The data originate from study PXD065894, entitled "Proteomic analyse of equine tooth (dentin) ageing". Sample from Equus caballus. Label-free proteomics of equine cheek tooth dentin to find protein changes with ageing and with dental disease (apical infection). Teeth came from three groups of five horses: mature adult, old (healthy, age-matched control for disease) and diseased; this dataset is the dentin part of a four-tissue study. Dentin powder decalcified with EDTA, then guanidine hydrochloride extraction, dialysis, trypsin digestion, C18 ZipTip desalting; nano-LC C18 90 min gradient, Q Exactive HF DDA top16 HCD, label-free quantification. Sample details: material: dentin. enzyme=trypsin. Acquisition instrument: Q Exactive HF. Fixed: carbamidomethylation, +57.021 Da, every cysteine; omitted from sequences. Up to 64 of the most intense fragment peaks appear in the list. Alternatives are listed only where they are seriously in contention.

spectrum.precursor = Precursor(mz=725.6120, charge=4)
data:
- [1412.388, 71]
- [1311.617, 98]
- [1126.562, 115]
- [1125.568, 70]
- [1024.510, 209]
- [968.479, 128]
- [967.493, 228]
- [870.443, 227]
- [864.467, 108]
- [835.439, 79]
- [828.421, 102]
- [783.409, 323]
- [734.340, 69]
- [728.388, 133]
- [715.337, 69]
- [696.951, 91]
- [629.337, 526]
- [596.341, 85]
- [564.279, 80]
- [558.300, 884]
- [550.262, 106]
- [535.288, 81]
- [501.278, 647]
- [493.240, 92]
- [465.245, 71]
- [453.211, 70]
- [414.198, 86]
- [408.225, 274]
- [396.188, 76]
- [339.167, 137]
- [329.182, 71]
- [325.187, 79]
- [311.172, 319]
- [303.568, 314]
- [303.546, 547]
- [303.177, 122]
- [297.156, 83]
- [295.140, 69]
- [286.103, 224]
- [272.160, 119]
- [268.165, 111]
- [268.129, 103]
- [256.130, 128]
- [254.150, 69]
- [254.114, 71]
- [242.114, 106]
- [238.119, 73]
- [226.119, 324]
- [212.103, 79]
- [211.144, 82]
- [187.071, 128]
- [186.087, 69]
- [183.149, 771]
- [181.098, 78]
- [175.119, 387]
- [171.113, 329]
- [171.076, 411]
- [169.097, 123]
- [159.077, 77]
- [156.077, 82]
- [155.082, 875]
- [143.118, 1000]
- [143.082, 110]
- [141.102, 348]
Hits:
- GLTGPIGP[Oxidation]P[Oxidation]GPAGAP[Oxidation]GDKGETGPSGPAGPTGAR	very low
- GLTGPIGPP[Oxidation]GP[Oxidation]AGAP[Oxidation]GDKGETGPSGPAGPTGAR	very low
Measured neutral mass: 2898.419 Da
Peak labels (first sequence): 141.10: internal PA-CO, 143.08: internal GP[Oxidation]-CO, 143.12: a2, 155.08: internal GP, 159.08: internal TG, 169.10: internal PA, 171.08: internal GP[Oxidation], 171.11: b2, 175.12: y1, 183.15: internal PI-CO, 187.07: internal GE, 211.14: internal PI, 226.12: internal GPA, 238.12: internal TGP-H2O, 242.11: internal GAP[Oxidation], 254.15: b3-H2O, 256.13: internal TGP, 268.13: internal P[Oxidation]GP, 268.17: internal GPI, 272.16: b3, 286.10: internal P[Oxidation]GD, 297.16: internal PAGA, 303.18: y3, 311.17: b4-H2O, 325.19: internal GPIG, 329.18: b4, 339.17: internal P[Oxidation]GPA, 396.19: internal P[Oxidation]GPAG, 408.23: b5-H2O, 414.20: internal P[Oxidation]GDK, 501.28: y5, 558.30: y6, 596.34: b7, 629.34: y7, 783.41: y9, 870.44: y10, 967.49: y11, 1024.51: y12, 1125.57: y13, 1311.62: y15